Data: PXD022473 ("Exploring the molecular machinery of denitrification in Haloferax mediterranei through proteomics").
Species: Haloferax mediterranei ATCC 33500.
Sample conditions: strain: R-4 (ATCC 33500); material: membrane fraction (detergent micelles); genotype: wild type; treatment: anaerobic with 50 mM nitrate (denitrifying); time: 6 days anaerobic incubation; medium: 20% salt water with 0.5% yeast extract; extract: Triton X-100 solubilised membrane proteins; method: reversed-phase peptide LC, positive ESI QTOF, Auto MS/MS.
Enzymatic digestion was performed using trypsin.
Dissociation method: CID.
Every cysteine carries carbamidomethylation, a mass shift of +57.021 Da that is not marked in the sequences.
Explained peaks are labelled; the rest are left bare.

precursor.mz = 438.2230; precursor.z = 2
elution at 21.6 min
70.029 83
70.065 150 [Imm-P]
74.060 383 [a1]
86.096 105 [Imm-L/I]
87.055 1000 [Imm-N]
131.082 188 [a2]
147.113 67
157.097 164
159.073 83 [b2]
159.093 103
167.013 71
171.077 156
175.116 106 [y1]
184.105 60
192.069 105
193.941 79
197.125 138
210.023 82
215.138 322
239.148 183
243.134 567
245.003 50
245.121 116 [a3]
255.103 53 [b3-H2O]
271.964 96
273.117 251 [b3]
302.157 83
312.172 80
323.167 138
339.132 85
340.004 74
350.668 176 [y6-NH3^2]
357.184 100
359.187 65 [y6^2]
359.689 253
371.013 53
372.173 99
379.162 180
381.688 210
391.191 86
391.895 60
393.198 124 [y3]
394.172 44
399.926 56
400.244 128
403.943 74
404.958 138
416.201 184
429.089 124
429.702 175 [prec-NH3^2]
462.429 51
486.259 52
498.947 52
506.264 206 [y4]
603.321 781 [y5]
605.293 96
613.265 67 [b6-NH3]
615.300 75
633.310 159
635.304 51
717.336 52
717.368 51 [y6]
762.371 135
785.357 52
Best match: TGNPLM[Oxidation]AR
Estimated probability: 0.90
PTMs: oxidation on M6
Calculated mass: 874.4331 Da
Precursor error: -1.9 ppm
Intensity explained: 43%
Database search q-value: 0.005
Source protein: A-type ATP synthase subunit A (atpA, I3R1D1)
Species: Haloferax mediterranei
Residues whose order the peaks leave open: T1-G2, M6-A7